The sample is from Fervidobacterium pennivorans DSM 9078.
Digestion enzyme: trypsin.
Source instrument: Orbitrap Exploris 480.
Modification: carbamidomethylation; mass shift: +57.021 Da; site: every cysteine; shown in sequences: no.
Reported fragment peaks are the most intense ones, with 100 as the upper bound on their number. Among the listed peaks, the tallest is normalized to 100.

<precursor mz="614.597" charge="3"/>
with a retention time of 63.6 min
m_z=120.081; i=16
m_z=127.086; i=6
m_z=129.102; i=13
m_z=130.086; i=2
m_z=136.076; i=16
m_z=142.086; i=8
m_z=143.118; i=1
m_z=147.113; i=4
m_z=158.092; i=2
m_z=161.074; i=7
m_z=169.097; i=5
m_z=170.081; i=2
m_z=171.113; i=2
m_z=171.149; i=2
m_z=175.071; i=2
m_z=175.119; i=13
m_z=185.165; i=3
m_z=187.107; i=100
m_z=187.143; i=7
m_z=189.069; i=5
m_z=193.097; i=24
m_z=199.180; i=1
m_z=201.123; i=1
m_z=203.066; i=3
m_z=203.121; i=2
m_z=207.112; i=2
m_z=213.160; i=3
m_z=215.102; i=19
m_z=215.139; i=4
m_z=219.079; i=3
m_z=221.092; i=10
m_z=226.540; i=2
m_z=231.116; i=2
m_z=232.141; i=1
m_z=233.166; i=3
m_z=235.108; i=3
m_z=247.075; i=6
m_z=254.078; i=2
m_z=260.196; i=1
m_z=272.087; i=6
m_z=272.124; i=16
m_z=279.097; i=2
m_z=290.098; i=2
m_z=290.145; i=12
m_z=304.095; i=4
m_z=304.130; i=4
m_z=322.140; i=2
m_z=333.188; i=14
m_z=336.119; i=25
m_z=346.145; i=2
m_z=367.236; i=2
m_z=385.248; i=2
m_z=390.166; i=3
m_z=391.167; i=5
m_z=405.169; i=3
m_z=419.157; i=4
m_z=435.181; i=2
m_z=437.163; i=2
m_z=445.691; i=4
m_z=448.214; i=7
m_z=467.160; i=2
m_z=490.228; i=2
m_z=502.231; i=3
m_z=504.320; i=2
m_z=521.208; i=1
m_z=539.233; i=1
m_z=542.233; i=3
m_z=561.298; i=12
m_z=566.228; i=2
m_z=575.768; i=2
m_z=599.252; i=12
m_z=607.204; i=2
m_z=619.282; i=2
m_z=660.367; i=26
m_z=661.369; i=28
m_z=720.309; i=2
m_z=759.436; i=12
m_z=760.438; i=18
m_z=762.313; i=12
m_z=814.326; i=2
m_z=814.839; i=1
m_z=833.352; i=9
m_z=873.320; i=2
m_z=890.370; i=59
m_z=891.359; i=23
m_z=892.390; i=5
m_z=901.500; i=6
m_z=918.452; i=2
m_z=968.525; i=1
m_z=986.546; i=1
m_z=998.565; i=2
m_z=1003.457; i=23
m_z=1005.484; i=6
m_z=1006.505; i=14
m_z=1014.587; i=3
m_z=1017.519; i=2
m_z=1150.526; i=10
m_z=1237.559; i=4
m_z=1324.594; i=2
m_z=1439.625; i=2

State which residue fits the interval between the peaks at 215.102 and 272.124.
They sit 57.022 apart, and that matches glycine (G) (residue mass 57.021).

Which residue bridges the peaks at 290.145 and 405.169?
Peak-to-peak difference 115.024; matches aspartate (D), residue mass 115.027.

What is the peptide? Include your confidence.
DVGMDSSFIGAYGHDDR - 0.99

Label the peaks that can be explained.
175.119 = y1, 290.145 = y2, 405.169 = y3, 542.233 = y4, 599.252 = y5, 762.313 = y6, 833.352 = y7, 890.370 = y8, 445.691 = y8^2, 1003.457 = y9, 502.231 = y9^2, 1150.526 = y10, 575.768 = y10^2, 1237.559 = y11, 619.282 = y11^2, 1324.594 = y12, 1439.625 = y13, 720.309 = y13^2, 215.102 = b2, 272.124 = b3, 158.092 = y1-17, 187.107 = a2, 143.118 = internal-IG-28, 161.074 = internal-GM-28, 171.113 = internal-IG, 175.071 = internal-SS, 189.069 = internal-GM, 203.066 = internal-DS, 207.112 = internal-SF-28, 219.079 = internal-MD-28, 235.108 = internal-SF, 247.075 = internal-MD, 272.087 = internal-DSS-18, 290.098 = internal-DSS, 304.095 = internal-GMD, 304.130 = internal-SSF-18, 322.140 = internal-SSF, 437.163 = internal-DSSF, 120.081 = immonium F, 136.076 = immonium Y
Apparently also in the isolation window: GYDMVVLDTGR [z=2] - 221.092 = b2, 232.141 = y2, 333.188 = y3, 336.119 = b3, 448.214 = y4, 467.160 = b4, 561.298 = y5, 566.228 = b5, 660.367 = y6, 759.436 = y7